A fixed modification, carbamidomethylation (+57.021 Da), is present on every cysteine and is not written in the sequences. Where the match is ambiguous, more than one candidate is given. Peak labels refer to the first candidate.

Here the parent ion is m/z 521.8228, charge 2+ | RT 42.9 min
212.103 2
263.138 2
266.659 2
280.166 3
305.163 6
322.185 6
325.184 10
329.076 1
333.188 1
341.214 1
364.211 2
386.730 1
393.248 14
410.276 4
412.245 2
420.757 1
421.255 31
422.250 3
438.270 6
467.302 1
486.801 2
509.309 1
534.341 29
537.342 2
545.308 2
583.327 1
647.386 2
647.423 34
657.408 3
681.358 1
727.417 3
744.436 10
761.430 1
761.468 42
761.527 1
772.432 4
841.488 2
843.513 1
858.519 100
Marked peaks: 322.185 y_2 | 421.255 y_3 | 534.341 y_4 | 647.423 y_5 | 761.468 y_6 | 858.519 y_7 | 509.309 b_5 | 305.163 y_2-NH3 | 744.436 y_6-NH3 | 841.488 y_7-NH3 | 212.103 internal PN | 325.184 internal IPN | 438.270 internal IPNL | 537.342 internal PNLLV
Proposed peptide: AIPNLLVFR (prob. 0.99)
Chemical formula: C50H83N13O11 | Calculated monoisotopic mass: 1041.6335 Da | Mass error: -2.4 ppm | Explained intensity: 82% | Bonds covered: 6 of 8 | Protein's organism: Caulobacter vibrioides | Residues the ladder does not order: A1-I2, F8-R9

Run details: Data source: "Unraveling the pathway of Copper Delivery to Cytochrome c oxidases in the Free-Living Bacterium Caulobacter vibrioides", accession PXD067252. Organism: Caulobacter vibrioides NA1000. Sample conditions: strain: NA1000; material: whole cells. The protease used was trypsin. Spectra were acquired on timsTOF Pro.